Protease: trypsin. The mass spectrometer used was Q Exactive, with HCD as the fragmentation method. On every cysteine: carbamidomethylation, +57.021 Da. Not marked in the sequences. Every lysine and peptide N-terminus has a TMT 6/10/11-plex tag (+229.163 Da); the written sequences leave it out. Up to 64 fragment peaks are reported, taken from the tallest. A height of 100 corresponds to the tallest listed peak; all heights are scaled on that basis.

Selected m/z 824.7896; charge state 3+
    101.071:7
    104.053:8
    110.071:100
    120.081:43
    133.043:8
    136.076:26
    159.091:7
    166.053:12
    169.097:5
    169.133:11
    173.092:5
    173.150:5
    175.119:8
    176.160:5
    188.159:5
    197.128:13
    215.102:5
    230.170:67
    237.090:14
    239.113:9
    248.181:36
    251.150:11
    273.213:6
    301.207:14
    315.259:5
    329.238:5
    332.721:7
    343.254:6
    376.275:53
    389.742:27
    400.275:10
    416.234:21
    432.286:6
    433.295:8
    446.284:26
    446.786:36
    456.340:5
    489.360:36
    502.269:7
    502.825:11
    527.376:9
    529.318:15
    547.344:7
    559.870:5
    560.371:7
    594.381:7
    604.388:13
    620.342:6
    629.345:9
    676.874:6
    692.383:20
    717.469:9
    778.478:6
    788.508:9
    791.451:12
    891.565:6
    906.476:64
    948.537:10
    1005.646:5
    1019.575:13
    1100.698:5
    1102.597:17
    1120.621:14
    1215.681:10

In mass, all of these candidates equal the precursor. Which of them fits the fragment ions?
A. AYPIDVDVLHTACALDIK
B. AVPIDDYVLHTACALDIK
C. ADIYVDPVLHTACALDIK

C (ADIYVDPVLHTACALDIK). The b and y ions that match come to 13 for A, 14 for B and 18 for C.

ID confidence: 0.99
Fragment assignments: 110.07 (imm(H)) | 133.04 (imm(C(cam))) | 136.08 (imm(Y)) | 169.13 (internal PV-28) | 173.09 (internal TA) | 197.13 (internal PV) | 215.10 (internal VD) | 230.17 (intact tag) | 239.11 (internal HT) | 251.15 (internal LH) | 273.21 (a(1)) | 301.21 (b(1)) | 376.28 (y(1)) | 416.23 (b(2)) | 489.36 (y(2)) | 529.32 (b(3)) | 604.39 (y(3)) | 620.34 (y(9)-18^2) | 629.35 (y(9)^2) | 676.87 (b(10)^2) | 692.38 (b(4)) | 717.47 (y(4)) | 788.51 (y(5)) | 791.45 (b(5)) | 906.48 (b(6)) | 948.54 (y(6)) | 1019.58 (y(7)) | 1102.60 (b(8)) | 1120.62 (y(8)) | 1215.68 (b(9))